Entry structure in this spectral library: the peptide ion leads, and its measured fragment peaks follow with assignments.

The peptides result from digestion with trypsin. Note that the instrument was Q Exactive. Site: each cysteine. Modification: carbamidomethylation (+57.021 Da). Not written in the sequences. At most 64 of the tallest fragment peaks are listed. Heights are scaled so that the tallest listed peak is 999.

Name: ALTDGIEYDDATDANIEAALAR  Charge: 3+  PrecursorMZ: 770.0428
159.078: 36 DA-CO internal
159.092: 134
171.113: 24 GI internal
173.056: 105 DG internal
175.119: 165 y1
185.129: 205 b2
186.088: 26 AN internal
187.072: 33 DA internal
189.088: 22 TD-CO internal
190.082: 128
199.071: 27 TD-H2O internal
200.139: 46 NI-CO internal
215.139: 36 LT internal
217.081: 82 TD internal
228.135: 25 NI internal
229.129: 31 y2-NH3
243.134: 42 IE internal
244.109: 24
246.157: 50 y2
247.108: 40
270.108: 30 DAT-H2O internal
272.125: 24 EAA internal
274.103: 105 TDG internal
286.176: 31 b3
288.118: 40 DAT internal
300.155: 25 GIE internal
302.097: 32 DDA internal
331.141: 42
347.901: 104
357.175: 27 NIE internal
359.195: 33
359.238: 56 y3
385.134: 34
387.187: 32 LTDG internal
390.134: 28
401.203: 31 b4
430.278: 140 y4
440.213: 40 b5-H2O
458.228: 50 b5
501.314: 522 y5
543.313: 53 a6
553.298: 51 b6-H2O
554.309: 31
571.309: 164 b6
596.352: 99
612.351: 43 y6-H2O
630.356: 999 y6
640.347: 37
682.343: 34 b7-H2O
743.442: 327 y7
808.505: 37
840.464: 47 y8-NH3
857.486: 387 y8
900.012: 113
911.502: 37 y9-NH3
912.494: 40
928.523: 157 y9
1026.522: 47 y10-NH3
1043.552: 201 y10
1144.601: 47 y11
1145.605: 50 y11 isotope
Assignment confidence: 99%

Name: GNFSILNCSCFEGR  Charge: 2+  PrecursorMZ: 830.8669
120.081: 248 Imm-F
155.046: 48 b2-NH3
172.072: 286 b2
173.129: 58 SI-CO internal
175.119: 46 y1
201.123: 53 SI internal
207.113: 15 FS-CO internal
217.098: 28 FS-H2O internal
223.108: 16
227.103: 26
232.141: 198 y2
235.109: 59 FS internal
240.135: 36
262.119: 15 NF internal
274.118: 54
285.157: 32
289.162: 27
291.145: 16 a3
302.113: 34 b3-NH3
309.156: 27
314.114: 14
319.140: 138 b3
330.180: 60
337.151: 39
343.141: 15
354.178: 46
361.144: 52
361.184: 46 y3
370.150: 15
371.135: 206
387.202: 37
388.162: 226 b4-H2O
389.144: 80 b4-NH3
406.173: 113 b4
456.225: 88
473.254: 47
474.236: 46
484.220: 104
491.265: 47 a5
501.246: 111 b5-H2O
502.241: 46
508.252: 90 y4
519.258: 33 b5
553.237: 27
597.302: 14
600.311: 51
614.330: 38 b6-H2O
668.283: 90 y5
755.314: 221 y6
777.390: 44
915.344: 345 y7
970.526: 27
1012.367: 92 y8-NH3
1029.388: 832 y8
1040.364: 25
1052.471: 15
1071.592: 26
1125.449: 61 y9-NH3
1142.473: 999 y9
1153.443: 42
1255.554: 221 y10
1325.586: 26
1342.587: 239 y11
1489.678: 27
Assignment confidence: 99%